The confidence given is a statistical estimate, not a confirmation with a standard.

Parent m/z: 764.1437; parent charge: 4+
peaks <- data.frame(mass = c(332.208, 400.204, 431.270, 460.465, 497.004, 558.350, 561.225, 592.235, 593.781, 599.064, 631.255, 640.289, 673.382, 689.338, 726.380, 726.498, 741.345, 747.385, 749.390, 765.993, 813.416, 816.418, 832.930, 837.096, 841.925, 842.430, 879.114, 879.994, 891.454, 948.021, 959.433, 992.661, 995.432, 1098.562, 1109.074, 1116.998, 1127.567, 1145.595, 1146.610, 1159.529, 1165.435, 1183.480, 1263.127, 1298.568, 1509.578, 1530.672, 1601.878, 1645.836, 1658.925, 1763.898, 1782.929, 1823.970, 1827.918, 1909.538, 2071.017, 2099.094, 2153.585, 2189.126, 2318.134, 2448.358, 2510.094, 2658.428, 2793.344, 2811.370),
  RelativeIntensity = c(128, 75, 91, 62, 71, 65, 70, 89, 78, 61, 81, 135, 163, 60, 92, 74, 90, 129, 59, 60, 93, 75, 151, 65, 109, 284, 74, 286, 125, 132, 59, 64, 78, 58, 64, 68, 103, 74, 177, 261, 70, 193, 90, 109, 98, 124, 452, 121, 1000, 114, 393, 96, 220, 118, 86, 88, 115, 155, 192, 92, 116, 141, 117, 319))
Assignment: ELASQPDVDGFLVGGASLKPEFVDIINAK + an aluminium ion in place of three protons (+23.958 Da) (site open), probability 0.40
Marked peaks: 558.350 y5, 673.382 y6, 741.345 b7, 749.390 y13^2, 813.416 y15^2, 832.930 y16-H2O^2, 841.925 y16^2, 842.430 y24^3, 891.454 y17^2, 948.021 y18^2, 995.432 b10-NH3, 1098.562 y21-H2O^2, 1159.529 b11, 1263.127 y24^2, 1763.898 y17-H2O, 2099.094 y20, 2793.344 y27-H2O, 2811.370 y27

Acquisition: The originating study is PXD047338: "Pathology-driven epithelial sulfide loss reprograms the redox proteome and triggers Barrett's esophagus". Species of origin: Homo sapiens. Conditions of this sample: material: esophageal biopsy. Enzyme: trypsin. Instrument = timsTOF Pro 2.